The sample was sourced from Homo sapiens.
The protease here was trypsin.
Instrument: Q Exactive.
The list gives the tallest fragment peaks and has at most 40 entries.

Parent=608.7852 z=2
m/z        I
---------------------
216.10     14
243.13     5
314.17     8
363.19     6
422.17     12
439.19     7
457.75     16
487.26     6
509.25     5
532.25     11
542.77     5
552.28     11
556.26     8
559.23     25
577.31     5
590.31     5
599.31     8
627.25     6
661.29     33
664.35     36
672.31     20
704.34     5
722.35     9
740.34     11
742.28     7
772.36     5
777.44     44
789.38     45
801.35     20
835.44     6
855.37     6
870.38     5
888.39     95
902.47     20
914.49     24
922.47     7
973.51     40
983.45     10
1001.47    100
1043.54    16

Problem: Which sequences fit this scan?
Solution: SQLSELHC[+57.0215]DK
Match confidence: near certain, 99%

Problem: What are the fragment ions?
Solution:
b2: 216.10
EL internal: 243.13
y3: 422.17
y9-H2O^2: 556.26
y4: 559.23
y5: 672.31
y6: 801.35
y7-H2O: 870.38
y7: 888.39
y8: 1001.47